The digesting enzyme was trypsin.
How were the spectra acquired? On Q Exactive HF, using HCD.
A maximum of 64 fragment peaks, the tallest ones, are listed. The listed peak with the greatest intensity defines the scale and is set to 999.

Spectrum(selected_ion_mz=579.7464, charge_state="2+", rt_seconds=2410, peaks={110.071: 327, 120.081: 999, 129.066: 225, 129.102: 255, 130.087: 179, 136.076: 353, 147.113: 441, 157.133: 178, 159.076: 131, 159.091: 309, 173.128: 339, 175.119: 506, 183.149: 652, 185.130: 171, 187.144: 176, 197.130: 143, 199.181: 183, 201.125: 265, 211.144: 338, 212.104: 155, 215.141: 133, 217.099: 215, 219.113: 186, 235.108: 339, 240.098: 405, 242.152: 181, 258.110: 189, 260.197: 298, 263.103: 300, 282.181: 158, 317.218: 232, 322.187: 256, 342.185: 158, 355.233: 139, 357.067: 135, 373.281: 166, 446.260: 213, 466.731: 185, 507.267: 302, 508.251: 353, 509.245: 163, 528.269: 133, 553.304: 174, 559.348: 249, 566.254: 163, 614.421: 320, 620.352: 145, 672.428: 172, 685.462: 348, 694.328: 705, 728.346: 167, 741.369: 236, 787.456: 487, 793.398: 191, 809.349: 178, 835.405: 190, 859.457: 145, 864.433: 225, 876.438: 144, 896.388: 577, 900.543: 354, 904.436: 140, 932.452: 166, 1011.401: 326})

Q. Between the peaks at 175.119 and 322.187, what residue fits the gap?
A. The spacing of 147.068 matches phenylalanine (F), whose residue mass is 147.068.

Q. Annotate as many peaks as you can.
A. 175.119 y1 +R | 322.187 y2 +F | 508.251 y4 +GE | 694.328 y5 +W | 809.349 y6 +D | 896.388 y7 +S | 1011.401 y8 +D | 263.103 b2 +FD | 235.108 a2 | 120.081 immonium F | 159.091 immonium W

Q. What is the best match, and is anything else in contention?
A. FDSDWGEFR
Certainty: 99%
Likely co-fragmented peptide: EQIDIIEGIK (2+, m/z 579.33): 147.113 y1 | 258.110 b2 | 260.197 y2 | 317.218 y3 | 446.260 y4 | 559.348 y5 | 672.428 y6 | 787.456 y7 | 900.543 y8